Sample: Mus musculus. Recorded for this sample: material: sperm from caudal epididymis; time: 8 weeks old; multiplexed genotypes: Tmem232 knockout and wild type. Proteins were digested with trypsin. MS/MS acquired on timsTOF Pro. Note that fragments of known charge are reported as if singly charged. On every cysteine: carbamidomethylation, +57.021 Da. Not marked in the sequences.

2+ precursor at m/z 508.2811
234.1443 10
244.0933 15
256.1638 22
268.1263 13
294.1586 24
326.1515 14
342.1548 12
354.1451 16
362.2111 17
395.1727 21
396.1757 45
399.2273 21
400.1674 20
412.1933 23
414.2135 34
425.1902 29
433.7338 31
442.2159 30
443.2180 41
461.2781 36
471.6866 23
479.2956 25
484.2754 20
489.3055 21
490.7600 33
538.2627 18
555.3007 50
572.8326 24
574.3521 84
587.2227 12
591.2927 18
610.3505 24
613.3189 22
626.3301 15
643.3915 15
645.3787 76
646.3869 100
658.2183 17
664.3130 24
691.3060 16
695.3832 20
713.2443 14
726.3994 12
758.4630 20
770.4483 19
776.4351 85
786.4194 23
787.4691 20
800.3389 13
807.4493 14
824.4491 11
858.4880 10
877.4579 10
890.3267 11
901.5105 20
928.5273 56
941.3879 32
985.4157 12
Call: GS[Dehydrated]IMALAVGSK [good]
Calculated monoisotopic mass: 1014.5532 Da; Precursor error: -5.5 ppm; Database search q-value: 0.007; Protein: Collagen alpha-3(VI) chain (Col6a3, E9PWQ3); Position in protein: 574-584; Taxon: Mus musculus; Measured neutral mass: 1014.548 Da; Residues whose order the peaks leave open: G1-I3, M4-A5, V8-G9, S10-K11
Peak identities:
- y2, 234.1443
- int(ALA), 256.1638
- b5, 442.2159
- y5, 461.2781
- b6, 555.3007
- y6, 574.3521
- b7, 626.3301
- y8, 776.4351